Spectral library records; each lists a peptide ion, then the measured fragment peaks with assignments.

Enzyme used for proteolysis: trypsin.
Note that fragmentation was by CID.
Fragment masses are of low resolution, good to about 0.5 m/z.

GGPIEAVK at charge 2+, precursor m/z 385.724
[
• 147.09; 2.7 "y1"
• 175.11; 1.2
• 246.32; 1.1
• 297.18; 1.5
• 317.34; 1.4
• 325.21; 2.1 "b4"
• 328.87; 100.0 "y6++"
• 349.31; 1.3
• 367.25; 1.5
• 368.27; 1.6
• 376.75; 1.5
• 446.33; 4.7 "y4"
• 454.39; 1.1
• 525.36; 1.2 "b6"
• 559.40; 2.4 "y5"
• 624.36; 7.7 "b7"
• 625.42; 1.0 "b7 isotope"
• 656.45; 3.9 "y6"
• 657.53; 1.2 "y6 isotope"
]
Conf.: almost certain, 99%